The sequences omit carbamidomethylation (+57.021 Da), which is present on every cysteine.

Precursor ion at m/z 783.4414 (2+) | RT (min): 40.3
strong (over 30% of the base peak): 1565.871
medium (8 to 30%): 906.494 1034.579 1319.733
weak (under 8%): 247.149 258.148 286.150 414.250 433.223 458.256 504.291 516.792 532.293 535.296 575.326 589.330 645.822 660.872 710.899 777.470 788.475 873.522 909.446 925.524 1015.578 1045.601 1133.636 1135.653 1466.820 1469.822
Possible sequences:
#1 VFWVKPSVAYLEK	99%
Theoretical neutral mass: 1564.8654 Da; Intensity explained: 83%; Cleavages seen: 6 of 12; Protein: Glycosyltransferase Family 4 (SAMN05444388_105171, A0A1M5NYJ2); Protein positions: 120-132; Precursor neutral mass: 1564.868 Da
Peak identities: 247.149 b2, 258.148 y2-18, 414.250 int. WVK, 433.223 b3, 532.293 b4, 589.330 b10^2+, 906.494 y8, 925.524 b8-18, 1034.579 y9, 1133.636 y10, 1319.733 y11, 1466.820 y12, 1565.871 parent

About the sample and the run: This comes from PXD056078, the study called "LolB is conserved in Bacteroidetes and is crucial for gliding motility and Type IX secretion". Derived from Flavobacterium johnsoniae. Protease for the digest: trypsin. The experiment used timsTOF Pro as its mass spectrometer.